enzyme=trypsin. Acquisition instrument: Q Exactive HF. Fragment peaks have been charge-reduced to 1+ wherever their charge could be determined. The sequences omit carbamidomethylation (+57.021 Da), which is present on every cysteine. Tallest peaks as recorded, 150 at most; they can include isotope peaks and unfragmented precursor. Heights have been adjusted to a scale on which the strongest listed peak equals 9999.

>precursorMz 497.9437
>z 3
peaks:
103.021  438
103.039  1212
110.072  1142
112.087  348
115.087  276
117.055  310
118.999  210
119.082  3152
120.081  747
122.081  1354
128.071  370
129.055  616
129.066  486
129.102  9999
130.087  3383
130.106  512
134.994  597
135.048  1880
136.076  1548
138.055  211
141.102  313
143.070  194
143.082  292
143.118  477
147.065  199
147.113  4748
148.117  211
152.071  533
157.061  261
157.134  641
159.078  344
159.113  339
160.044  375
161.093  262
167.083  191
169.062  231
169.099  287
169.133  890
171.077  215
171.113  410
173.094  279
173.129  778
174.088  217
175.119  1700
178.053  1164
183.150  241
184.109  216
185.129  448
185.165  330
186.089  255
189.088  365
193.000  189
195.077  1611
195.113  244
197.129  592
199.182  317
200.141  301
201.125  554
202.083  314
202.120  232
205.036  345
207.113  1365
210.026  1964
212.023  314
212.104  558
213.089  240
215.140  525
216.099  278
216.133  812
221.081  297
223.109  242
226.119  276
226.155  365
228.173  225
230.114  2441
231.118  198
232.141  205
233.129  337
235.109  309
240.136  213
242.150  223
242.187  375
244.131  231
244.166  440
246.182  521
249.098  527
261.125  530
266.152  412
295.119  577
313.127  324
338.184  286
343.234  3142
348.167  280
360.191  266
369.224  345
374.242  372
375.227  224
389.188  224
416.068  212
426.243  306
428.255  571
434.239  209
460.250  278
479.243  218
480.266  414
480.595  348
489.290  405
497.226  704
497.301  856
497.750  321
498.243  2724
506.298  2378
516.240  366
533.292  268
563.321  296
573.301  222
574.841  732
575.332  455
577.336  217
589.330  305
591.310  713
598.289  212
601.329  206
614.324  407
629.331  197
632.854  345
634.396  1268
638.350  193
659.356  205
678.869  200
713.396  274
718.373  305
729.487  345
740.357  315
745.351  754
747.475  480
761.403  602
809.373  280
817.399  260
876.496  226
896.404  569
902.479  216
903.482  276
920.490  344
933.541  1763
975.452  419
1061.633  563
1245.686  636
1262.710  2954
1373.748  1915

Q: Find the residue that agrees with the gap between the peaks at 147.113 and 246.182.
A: The observed gap, 99.069, agrees with the residue mass of valine (V), 99.068.

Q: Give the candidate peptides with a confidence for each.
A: TQNSKGEIKYPVK (99%)

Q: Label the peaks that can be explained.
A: 129.10 y1-18; 130.09 y1-17; 130.11 y1-18 M+1; 136.08 Y immonium; 147.11 y1; 148.12 y1 M+1; 202.12 a2; 212.10 b2-18; 213.09 b2-17; 228.17 y2-18; 230.11 b2; 231.12 b2 M+1; 246.18 y2; 343.23 y3; 360.19 internal YPV; 374.24 y6^2+; 506.30 y4; 574.84 y10^2+; 598.29 b6-18; 634.40 y5; 745.35 b7; 747.48 y6; 933.54 y8; 1061.63 y9; 1245.69 y11-17; 1262.71 y11; 1373.75 y12-17

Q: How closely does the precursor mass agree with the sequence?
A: m/z calculated: 497.9437. Resulting error: 0.0 ppm.

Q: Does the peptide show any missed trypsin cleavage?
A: 2, namely after K5 and K9.